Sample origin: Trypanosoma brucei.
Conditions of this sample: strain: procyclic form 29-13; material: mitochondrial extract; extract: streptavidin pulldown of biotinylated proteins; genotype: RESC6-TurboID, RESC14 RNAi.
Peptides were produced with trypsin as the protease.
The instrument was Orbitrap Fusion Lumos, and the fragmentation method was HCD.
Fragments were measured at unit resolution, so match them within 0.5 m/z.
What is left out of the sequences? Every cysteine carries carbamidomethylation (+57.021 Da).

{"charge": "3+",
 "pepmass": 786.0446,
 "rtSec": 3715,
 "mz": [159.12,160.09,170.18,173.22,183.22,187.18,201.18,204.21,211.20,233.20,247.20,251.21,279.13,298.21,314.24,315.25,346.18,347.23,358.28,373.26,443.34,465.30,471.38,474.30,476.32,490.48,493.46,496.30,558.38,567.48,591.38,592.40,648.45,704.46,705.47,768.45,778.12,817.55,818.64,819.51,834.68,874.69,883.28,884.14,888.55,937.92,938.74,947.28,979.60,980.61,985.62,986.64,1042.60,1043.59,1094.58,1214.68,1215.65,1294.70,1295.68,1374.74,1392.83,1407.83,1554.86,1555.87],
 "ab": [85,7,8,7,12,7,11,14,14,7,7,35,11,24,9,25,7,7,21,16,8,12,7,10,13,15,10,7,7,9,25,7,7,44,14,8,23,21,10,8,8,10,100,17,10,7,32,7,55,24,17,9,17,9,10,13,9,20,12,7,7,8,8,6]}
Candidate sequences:
1) YTVAELAAYCGDGPALLDETAR	high
Modifications: only the fixed ones
Formula: C102H158N26O36S
Mass error: +2.8 ppm
Matched intensity: 37%
Bonds covered: 11 of 21
Stretches of unproven order: Y1-A8, G11-D12, T20-R22
Assignments: b(2)-H2O at 247.20 | b(3)-H2O at 346.18 | y(3) at 347.23 | y(4) at 476.32 | y(9) 2+ at 493.46 | y(5) at 591.38 | y(5) isotope at 592.40 | y(6) at 704.46 | y(6) isotope at 705.47 | y(7) at 817.55 | y(7) isotope at 818.64 | b(8) at 819.51 | b(17)-H2O 2+ at 874.69 | b(17) 2+ at 883.28 | y(8) at 888.55 | y(9) at 985.62 | y(9) isotope at 986.64 | y(10) at 1042.60 | y(10) isotope at 1043.59 | y(12) at 1214.68 | y(12) isotope at 1215.65 | y(13) at 1374.74